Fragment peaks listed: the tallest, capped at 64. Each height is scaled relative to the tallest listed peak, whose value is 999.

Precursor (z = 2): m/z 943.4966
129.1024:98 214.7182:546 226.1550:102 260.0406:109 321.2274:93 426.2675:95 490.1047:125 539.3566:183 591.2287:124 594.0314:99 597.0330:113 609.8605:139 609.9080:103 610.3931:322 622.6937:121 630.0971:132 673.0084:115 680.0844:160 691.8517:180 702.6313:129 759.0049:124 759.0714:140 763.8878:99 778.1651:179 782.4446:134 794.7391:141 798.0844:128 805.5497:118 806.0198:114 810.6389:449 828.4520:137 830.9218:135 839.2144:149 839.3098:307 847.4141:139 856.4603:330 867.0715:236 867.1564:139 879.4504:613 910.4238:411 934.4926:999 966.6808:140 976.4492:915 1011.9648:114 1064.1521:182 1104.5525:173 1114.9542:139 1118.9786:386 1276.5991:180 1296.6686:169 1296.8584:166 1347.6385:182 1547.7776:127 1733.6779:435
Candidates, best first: {"KPLSLAGDKETETQSGPK": "very high"}
Modifications: none | Elemental formula: C80H136N22O30 | Theoretical neutral mass: 1884.9793 Da | Matched intensity: 38% | Protein match: tRNA 2'-phosphotransferase 1 (Trpt1, Q8K3A2) | Residues: 220-237 | Protein's organism: Mus musculus | Order not shown by the fragments: L3-S4, G7-D8, T11-K18
Peak identities: y1-18 = 129.10; b2 = 226.16; b3-18 = 321.23; b4 = 426.27; b5 = 539.36; b6 = 610.39; b8 = 782.44; y16^2 = 830.92; y8 = 847.41; y17^2 = 879.45; parent-18^2 = 934.49; y9 = 976.45; y10 = 1104.55; y12 = 1276.60; y13 = 1347.64

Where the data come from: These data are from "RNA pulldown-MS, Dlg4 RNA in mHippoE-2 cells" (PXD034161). Derived from Mus musculus. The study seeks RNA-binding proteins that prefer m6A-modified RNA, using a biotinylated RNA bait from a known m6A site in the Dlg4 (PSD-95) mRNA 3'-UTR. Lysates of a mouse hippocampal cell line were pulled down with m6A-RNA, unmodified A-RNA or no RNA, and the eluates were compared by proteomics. Sample conditions: strain: mHippoE-2; material: hippocampal cell line lysate; extract: RNA pulldown, streptavidin-agarose, biotin elution. The proteins were cleaved with trypsin. Source instrument: Q Exactive HF.